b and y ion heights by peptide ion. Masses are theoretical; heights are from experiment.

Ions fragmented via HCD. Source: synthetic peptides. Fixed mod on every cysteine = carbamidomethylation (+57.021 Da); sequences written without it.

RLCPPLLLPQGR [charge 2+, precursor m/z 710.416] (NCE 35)
[175.119,100] (y1)
[232.140,9] (y2)
[270.192,10] (b2)
[369.210,7] (b6(2+))
[430.223,13] (b3)
[457.252,27] (y4)
[495.808,18] (y9(2+))
[570.336,8] (y5)
[737.413,21] (b6)
[850.497,21] (b7)
[963.581,34] (b8)
[990.609,33] (y9)
[1150.640,17] (y10)
[1263.724,17] (y11)

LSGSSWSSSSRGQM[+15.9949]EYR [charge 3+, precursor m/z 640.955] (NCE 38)
[175.119,50] (y1)
[201.123,46] (b2)
[258.145,8] (b3)
[338.182,100] (y2)
[467.225,9] (y3)
[608.772,9] (y10(2+))
[652.288,34] (y11(2+))
[705.320,6] (b7)
[745.328,12] (y12(2+))
[788.844,18] (y13(2+))
[832.360,9] (y14(2+))
[860.871,22] (y15(2+))
[873.873,14] (b16(2+))
[904.387,44] (y16(2+))

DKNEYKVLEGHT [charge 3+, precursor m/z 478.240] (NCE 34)
[120.066,36] (y1)
[244.129,28] (b2)
[257.124,34] (y2)
[278.640,5] (y5(2+))
[314.146,41] (y3)
[328.174,3] (y6(2+))
[358.172,15] (b3)
[389.690,3] (b6(2+))
[392.222,11] (y7(2+))
[439.224,21] (b7(2+))
[443.188,51] (y4)
[473.753,18] (y8(2+))
[487.215,30] (b4)
[495.766,4] (b8(2+))
[538.275,50] (y9(2+))
[556.273,100] (y5)
[588.798,5] (b10(2+))
[595.296,31] (y10(2+))
[650.278,24] (b5)
[655.341,55] (y6)
[657.328,4] (b11(2+))
[659.344,3] (y11(2+))
[778.373,17] (b6)
[783.436,11] (y7)
[877.441,4] (b7)
[946.499,5] (y8)

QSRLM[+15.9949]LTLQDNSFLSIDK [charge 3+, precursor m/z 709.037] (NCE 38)
[147.113,47] (y1)
[262.140,85] (y2)
[316.663,26] (b5(2+))
[372.199,9] (b3)
[375.224,35] (y3)
[423.729,17] (b7(2+))
[462.256,100] (y4)
[485.283,6] (b4)
[575.340,49] (y5)
[632.318,55] (b5)
[722.408,35] (y6)
[745.403,32] (b6)
[809.440,25] (y7)
[846.450,64] (b7)
[923.483,26] (y8)
[959.534,26] (b8)
[1038.510,31] (y9)

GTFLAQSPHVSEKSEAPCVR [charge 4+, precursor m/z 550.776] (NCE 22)
[159.076,12] (b2)
[306.145,10] (b3)
[419.229,8] (b4)
[466.898,2] (y12(3+))
[490.266,2] (b5)
[499.249,3] (y13(3+))
[528.260,11] (y14(3+))
[531.271,12] (y4)
[538.264,2] (y9(2+))
[570.946,18] (y15(3+))
[594.625,100] (y16(3+))
[602.308,11] (y5)
[631.314,3] (y11(2+))
[632.320,78] (y17(3+))
[675.995,2] (b19(3+))
[681.342,50] (y18(3+))
[705.357,3] (b7)
[748.370,6] (y13(2+))
[791.886,5] (y14(2+))
[818.383,2] (y7)
[855.915,4] (y15(2+))
[891.434,5] (y16(2+))

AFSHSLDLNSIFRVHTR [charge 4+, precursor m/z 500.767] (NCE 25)
[175.119,2] (y1)
[207.116,3] (y3(2+))
[219.113,10] (b2)
[339.198,7] (y8(3+))
[377.212,8] (y9(3+))
[379.677,10] (b7(2+))
[408.235,30] (y6(2+))
[414.907,8] (y10(3+))
[436.219,2] (b8(2+))
[464.777,29] (y7(2+))
[493.241,7] (b9(2+))
[508.293,90] (y8(2+))
[530.236,2] (b5)
[536.757,3] (b10(2+))
[565.315,100] (y9(2+))
[565.641,11] (y14(3+))
[594.652,65] (y15(3+))
[621.857,15] (y10(2+))
[643.320,5] (b6)
[643.674,37] (y16(3+))
[679.370,18] (y11(2+))
[735.912,2] (y12(2+))
[758.347,43] (b7)
[779.428,14] (y13(2+))
[871.431,15] (b8)
[1072.506,2] (b10)

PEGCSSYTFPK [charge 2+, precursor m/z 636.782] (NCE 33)
[147.113,29] (y1)
[227.103,52] (b2)
[244.166,100] (y2)
[284.124,17] (b3)
[391.234,22] (y3)
[444.155,9] (b4)
[492.282,10] (y4)
[495.223,2] (y8(2+))
[618.219,2] (b6)
[655.345,6] (y5)
[742.377,7] (y6)
[781.282,3] (b7)
[829.409,15] (y7)
[882.330,4] (b8)
[989.440,6] (y8)
[1029.398,2] (b9)
[1046.461,48] (y9)
[1175.504,24] (y10)